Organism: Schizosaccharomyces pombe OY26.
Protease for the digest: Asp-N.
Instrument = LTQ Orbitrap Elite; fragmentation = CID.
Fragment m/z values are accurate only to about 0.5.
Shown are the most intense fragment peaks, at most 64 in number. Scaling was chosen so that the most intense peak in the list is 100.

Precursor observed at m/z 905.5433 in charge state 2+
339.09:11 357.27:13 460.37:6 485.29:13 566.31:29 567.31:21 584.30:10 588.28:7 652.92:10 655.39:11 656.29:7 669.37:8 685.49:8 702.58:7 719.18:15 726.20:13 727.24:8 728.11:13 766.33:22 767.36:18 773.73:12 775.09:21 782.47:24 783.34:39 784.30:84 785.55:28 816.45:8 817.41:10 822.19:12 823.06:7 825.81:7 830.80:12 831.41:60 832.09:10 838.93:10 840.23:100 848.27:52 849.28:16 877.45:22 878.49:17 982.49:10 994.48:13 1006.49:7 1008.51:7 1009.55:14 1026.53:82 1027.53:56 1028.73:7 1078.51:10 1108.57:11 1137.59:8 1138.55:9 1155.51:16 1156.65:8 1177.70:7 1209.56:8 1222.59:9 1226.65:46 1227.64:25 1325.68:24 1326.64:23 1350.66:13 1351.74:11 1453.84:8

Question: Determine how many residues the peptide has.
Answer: Residue count: 16.

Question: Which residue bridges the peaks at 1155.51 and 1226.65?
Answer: gap=71.14; residue=alanine (A); residue mass=71.04

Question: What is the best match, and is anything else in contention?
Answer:
#1 DKLKVAEPINNKSKLL (very strong, 99%)

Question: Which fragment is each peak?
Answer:
- b15^2+, 840.23
- b7, 784.30
- y9, 1026.53
- y9 13C, 1027.53
- y15^2+, 848.27
- y11, 1226.65
- b14^2+, 783.34
- b5-H2O, 566.31
- y11 13C, 1227.64
- y12, 1325.68
- y12 13C, 1326.64
- b7-H2O, 766.33
- y10, 1155.51
- y9-NH3, 1009.55
- b3, 357.27
- b4, 485.29
- b9, 994.48
- b12, 1350.66
- b12 13C, 1351.74
- b10, 1108.57
- b6, 655.39
- b3-H2O, 339.09
- b5, 584.30
- b11, 1222.59
- y10-NH3, 1138.55
- y7, 816.45
- y10 13C, 1156.65
- y11-NH3, 1209.56
- y13, 1453.84
- y10-H2O, 1137.59
- y6-NH3, 685.49
- y5, 588.28
- y9-H2O, 1008.51
- y4, 460.37

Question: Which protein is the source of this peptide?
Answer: Glutamate synthase [NADH] (glt1, Q9C102), residues 1256 to 1271.